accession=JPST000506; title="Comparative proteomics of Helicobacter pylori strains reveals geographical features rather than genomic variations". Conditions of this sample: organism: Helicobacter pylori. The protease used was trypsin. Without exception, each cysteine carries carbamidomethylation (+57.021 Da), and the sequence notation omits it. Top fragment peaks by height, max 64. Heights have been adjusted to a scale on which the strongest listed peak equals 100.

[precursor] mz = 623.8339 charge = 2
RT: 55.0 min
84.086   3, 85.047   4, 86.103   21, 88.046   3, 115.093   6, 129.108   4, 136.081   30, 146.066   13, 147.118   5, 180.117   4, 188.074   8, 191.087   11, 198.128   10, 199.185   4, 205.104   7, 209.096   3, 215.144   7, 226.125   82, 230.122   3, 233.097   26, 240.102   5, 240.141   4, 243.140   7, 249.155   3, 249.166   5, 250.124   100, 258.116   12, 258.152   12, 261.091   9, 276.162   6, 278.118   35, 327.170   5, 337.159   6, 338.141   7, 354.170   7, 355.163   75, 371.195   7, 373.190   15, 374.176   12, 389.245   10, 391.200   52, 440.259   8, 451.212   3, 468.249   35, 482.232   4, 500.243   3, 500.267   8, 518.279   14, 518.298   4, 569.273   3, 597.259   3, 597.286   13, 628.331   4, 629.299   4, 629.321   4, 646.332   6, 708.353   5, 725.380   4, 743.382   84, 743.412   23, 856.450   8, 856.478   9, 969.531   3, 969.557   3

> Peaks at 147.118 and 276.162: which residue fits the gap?
Here the gap is 129.044, a match for glutamate (E) with its residue mass of 129.043.

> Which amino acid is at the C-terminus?
Lysine, i.e. K.

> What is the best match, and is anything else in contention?
NYLIPQELEK, near certain

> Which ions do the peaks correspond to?
250.124 = a2, 743.382 = y6, 355.163 = int. PQE, 391.200 = b3, 278.118 = b2, 468.249 = int. IPQE, 373.190 = b3-H2O, 518.279 = y4, 597.286 = int. PQELE, 374.176 = b3-NH3, 258.152 = y2-H2O, 389.245 = y3, 856.478 = y7, 261.091 = b2-NH3, 500.267 = y4-H2O, 243.140 = int. EL, 215.144 = int. EL-CO, 371.195 = int. QEL, 276.162 = y2, 646.332 = y5, 147.118 = y1, 629.321 = y5-NH3, 628.331 = y5-H2O, 725.380 = y6-H2O, 500.243 = int. QELE, 969.557 = y8